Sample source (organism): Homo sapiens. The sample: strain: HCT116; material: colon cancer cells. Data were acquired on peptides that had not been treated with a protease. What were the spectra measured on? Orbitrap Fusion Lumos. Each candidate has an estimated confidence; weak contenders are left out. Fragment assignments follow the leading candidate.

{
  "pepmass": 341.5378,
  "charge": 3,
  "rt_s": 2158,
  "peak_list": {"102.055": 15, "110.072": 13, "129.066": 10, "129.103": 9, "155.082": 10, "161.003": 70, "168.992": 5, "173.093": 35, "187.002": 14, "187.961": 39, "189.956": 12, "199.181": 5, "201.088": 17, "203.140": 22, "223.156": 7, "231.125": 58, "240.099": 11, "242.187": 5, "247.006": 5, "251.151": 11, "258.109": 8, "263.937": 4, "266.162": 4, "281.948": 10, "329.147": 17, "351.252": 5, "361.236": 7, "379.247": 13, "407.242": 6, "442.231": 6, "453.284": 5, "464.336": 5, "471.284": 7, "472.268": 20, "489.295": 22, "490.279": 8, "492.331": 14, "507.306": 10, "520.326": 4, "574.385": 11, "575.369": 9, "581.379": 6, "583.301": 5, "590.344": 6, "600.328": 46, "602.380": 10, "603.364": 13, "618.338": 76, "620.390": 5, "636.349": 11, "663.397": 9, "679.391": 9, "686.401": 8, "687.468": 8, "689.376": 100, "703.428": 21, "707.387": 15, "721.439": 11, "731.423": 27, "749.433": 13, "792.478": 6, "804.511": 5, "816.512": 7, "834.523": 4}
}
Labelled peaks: 102.06 -> imm E | 110.07 -> imm H | 173.09 -> a2 | 201.09 -> b2 | 203.14 -> y2 | 329.15 -> b3 | 379.25 -> IKH internal | 442.23 -> b4 | 453.28 -> y4 | 492.33 -> IKHI internal | 507.31 -> QIKH internal | 581.38 -> y5 | 679.39 -> a6 | 689.38 -> b6-H2O | 707.39 -> b6
Putative peptide: AEQIKHILA [99%]
Molecular formula: C46H79N13O13
Share of listed intensity explained: 30%
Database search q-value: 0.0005